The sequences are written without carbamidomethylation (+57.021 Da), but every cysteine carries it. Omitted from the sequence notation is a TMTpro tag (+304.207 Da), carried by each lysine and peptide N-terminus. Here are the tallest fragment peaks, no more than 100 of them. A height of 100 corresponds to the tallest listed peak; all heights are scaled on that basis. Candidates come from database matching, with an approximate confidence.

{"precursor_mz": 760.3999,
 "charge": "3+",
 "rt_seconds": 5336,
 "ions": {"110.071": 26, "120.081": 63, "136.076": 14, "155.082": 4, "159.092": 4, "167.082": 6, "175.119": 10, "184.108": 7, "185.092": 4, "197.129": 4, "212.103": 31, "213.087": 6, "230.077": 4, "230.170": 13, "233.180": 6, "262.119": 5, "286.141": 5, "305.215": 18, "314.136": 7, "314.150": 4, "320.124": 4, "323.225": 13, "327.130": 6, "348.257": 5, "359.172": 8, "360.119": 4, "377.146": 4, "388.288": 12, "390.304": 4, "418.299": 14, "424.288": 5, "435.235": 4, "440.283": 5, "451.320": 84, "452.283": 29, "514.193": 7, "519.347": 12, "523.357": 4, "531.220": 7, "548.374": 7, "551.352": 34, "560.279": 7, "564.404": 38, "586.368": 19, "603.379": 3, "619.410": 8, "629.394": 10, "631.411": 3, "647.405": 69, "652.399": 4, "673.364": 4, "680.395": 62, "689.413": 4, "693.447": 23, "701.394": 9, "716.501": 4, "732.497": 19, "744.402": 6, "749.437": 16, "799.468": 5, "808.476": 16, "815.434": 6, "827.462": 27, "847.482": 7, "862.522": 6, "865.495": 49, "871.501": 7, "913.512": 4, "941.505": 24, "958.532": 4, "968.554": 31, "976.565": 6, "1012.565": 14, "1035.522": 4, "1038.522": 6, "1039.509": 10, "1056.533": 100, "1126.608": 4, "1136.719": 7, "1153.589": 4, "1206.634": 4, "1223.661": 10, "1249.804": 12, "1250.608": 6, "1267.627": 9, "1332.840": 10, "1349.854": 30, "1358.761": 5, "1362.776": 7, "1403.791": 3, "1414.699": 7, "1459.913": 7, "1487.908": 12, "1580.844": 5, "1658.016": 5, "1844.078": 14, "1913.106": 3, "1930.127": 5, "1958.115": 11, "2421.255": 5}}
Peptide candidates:
- FVEFNDPNFGDELK	very strong
Elemental formula: C93[13C]14H157N19[15N]4O31 | Calculated monoisotopic mass: 2278.1767 Da | Mass error: +0.5 ppm | Intensity explained: 57% | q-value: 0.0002 | Order not fixed by the main ion series: none
Assignments: 120.081 = immonium F, 184.108 = int(PN-28), 185.092 = int(DP-28), 212.103 = int(PN), 213.087 = int(DP), 230.077 = int(ND), 262.119 = int(FN), 305.215 = whole tag, 320.124 = int(FGD), 327.130 = int(NDP), 359.172 = int(PNF), 377.146 = int(FND), 424.288 = a1, 451.320 = y1, 452.283 = b1, 523.357 = a2, 531.220 = int(PNFGD), 551.352 = b2, 564.404 = y2, 652.399 = a3, 680.395 = b3, 693.447 = y3, 799.468 = a4, 808.476 = y4, 827.462 = b4, 847.482 = y5-18, 865.495 = y5, 913.512 = a5, 941.505 = b5, 1012.565 = y6, 1038.522 = b6-18, 1039.509 = b6-17, 1056.533 = b6, 1126.608 = y7, 1153.589 = b7, 1206.634 = y8-17, 1223.661 = y8, 1250.608 = b8-17, 1267.627 = b8, 1414.699 = b9

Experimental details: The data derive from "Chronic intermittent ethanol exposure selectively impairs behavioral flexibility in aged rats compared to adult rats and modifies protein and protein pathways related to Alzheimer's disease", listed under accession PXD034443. The sample is from Rattus norvegicus. Conditions of this sample: material: hippocampus; time: young adult (8 weeks old at start); tmt mix: ethanol gavage and water gavage rats; fraction: 23. Proteolysis was carried out with trypsin. The mass spectrometer used for acquisition was Q Exactive HF.